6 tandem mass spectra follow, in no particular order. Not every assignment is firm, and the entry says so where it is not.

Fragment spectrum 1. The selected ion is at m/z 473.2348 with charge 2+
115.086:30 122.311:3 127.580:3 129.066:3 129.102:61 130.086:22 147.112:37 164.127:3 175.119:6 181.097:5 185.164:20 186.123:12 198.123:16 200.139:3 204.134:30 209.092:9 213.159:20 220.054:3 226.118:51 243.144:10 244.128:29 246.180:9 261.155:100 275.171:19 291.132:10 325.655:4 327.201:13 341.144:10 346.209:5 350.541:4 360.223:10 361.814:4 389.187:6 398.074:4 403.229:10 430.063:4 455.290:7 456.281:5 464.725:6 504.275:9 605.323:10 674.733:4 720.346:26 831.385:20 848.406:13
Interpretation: no peptide assigned

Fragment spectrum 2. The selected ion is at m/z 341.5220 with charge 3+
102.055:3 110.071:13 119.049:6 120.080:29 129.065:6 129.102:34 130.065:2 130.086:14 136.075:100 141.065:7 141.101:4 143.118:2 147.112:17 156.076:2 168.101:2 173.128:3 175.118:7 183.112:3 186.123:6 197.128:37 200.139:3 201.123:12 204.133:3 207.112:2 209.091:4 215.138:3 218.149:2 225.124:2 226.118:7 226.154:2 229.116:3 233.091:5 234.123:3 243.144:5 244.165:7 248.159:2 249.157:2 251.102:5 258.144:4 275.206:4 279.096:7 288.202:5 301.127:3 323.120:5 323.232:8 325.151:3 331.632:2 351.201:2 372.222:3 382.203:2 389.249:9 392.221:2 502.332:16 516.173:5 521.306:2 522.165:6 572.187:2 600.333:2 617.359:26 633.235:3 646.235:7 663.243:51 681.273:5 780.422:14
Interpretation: ELYDLNKK
ID confidence: very strong, 98%
Also possible: n/a
PTMs: none | Chemical formula: C46H75N11O15 | Precursor mass error: -0.2 ppm | Matched intensity: 44% | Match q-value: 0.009
Explained peaks: 102.06 -> a1, 129.10 -> y1-H2O, 130.09 -> y1-NH3, 136.08 -> immonium Y, 147.11 -> y1, 215.14 -> a2, 225.12 -> b2-H2O, 275.21 -> y2, 372.22 -> y3-NH3, 382.20 -> y6-NH3^2+, 389.25 -> y3, 502.33 -> y4, 600.33 -> y5-NH3, 617.36 -> y5, 780.42 -> y6

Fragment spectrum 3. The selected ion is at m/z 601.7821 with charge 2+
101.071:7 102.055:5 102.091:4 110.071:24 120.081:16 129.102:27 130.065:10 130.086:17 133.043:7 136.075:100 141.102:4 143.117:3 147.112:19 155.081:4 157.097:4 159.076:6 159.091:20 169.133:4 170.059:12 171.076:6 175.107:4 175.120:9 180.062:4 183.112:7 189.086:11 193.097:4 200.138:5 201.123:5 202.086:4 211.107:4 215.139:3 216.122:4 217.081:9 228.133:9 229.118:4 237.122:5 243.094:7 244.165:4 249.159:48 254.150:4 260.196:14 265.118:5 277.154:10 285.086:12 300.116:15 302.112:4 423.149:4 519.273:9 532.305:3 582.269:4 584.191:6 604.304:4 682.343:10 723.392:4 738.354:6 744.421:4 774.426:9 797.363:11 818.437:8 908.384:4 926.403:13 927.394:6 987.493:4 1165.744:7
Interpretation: unassigned

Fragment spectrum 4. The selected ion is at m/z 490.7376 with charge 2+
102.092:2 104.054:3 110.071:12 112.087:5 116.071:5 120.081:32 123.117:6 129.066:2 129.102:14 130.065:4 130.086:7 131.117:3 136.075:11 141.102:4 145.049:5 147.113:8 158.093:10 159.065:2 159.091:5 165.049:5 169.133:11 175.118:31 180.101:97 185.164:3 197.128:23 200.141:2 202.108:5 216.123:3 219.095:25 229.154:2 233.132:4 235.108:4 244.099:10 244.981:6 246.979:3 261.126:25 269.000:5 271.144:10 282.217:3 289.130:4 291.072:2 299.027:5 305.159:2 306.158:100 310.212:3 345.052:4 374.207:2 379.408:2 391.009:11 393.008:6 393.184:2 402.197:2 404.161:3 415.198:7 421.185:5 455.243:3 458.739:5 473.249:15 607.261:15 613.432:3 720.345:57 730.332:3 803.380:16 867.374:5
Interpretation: LM[Oxidation]LWDMR
ID confidence: very strong, 98%
Also possible: n/a
PTMs: oxidation on M2 | Chemical formula: C43H69N11O11S2 | Precursor mass error: -1.3 ppm | Matched intensity: 47% | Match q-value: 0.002
Explained peaks: 104.05 -> immonium M, 112.09 -> immonium R-NH3, 158.09 -> y1-NH3, 159.09 -> immonium W, 175.12 -> y1, 197.13 -> b2-CH4SO, 233.13 -> a2, 261.13 -> b2, 289.13 -> y2-NH3, 306.16 -> y2, 310.21 -> b3-CH4SO, 374.21 -> b3, 404.16 -> y3-NH3, 415.20 -> internal LWD, 421.19 -> y3, 458.74 -> parent-CH4SO^2+, 607.26 -> y4, 720.35 -> y5, 803.38 -> y6-CH4SO, 867.37 -> y6

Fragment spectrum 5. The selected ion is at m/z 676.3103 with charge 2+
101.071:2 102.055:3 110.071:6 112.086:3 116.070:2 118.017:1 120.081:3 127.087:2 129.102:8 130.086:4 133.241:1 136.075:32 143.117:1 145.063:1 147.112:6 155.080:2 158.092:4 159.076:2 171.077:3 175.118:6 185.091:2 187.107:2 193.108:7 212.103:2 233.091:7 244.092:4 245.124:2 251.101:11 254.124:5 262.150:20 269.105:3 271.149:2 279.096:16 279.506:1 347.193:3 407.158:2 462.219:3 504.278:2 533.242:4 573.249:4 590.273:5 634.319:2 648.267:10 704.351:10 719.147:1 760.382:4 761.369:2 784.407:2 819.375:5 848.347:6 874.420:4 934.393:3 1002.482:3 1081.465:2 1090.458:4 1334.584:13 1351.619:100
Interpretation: unknown

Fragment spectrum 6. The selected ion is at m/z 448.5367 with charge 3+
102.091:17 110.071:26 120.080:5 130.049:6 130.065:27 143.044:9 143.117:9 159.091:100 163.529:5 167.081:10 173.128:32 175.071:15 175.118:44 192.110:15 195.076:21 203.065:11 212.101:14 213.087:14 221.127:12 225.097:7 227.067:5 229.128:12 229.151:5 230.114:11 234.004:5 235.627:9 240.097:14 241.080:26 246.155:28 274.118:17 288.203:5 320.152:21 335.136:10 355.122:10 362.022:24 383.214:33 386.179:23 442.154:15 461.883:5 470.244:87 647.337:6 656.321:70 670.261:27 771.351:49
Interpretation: not identified

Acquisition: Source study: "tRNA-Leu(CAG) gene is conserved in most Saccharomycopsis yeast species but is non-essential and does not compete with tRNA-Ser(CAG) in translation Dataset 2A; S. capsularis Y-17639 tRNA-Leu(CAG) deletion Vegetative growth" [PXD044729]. The sample derives from Saccharomycopsis capsularis. Cells from YPD agar (3 days, 25°C) lysed and digested with LysC/trypsin using the Preomics iST kit (whole lysate or iST fractionation); C18 nanoLC with an ACN gradient; Q Exactive data-dependent top-12 HCD acquisition. enzyme=trypsin. Acquired on Q Exactive. Note that fragments of known charge are reported as if singly charged.